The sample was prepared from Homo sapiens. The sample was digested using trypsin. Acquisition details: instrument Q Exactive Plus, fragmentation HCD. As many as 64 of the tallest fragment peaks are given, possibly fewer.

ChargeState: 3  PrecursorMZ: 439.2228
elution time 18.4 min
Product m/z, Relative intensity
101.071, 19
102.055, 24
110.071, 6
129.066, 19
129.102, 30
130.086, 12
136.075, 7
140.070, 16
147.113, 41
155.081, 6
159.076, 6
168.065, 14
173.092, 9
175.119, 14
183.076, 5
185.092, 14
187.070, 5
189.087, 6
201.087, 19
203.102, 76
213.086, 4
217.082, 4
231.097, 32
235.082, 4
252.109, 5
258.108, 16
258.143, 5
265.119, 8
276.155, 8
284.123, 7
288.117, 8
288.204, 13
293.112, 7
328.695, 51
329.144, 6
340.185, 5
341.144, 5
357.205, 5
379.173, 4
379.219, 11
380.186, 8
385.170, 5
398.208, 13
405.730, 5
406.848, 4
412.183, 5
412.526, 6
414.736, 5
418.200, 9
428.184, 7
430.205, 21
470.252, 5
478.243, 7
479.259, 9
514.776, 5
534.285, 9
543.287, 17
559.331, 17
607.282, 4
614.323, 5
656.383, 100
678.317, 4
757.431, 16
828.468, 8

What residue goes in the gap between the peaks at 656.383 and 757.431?
Observed difference: 101.048. Matching residue: threonine (T). Residue mass: 101.048.

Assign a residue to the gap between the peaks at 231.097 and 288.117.
The gap equals 57.020 and corresponds to glycine (G), which has a residue mass of 57.021.

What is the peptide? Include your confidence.
TEGAEATPGAQKR - near certain

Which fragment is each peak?
mz,ion
101.071,immonium Q
102.055,immonium E
129.066,int. GA
155.081,int. PG
159.076,int. EG-CO
173.092,int. AT
175.119,y1
183.076,int. AE-H2O
187.070,int. EG
201.087,int. AE
203.102,a2
213.086,b2-H2O
231.097,b2
258.108,int. EGA
288.117,b3
328.695,y6^2
329.144,int. GAEA
341.144,b4-H2O
379.219,y7^2
405.730,y8-H2O^2
414.736,y8^2
470.252,y9-H2O^2
479.259,y9^2
514.776,y10^2
534.285,y11-H2O^2
543.287,y11^2
559.331,y5
656.383,y6
757.431,y7
828.468,y8

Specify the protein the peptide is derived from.
Gamma-interferon-inducible protein 16 (IFI16, Q16666), residues 117 to 129.

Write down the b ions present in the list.
b2 and b3.

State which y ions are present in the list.
y1, y5, y6, y7, y8, y9, y10 and y11.

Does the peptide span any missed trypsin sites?
Yes, 1: after K12.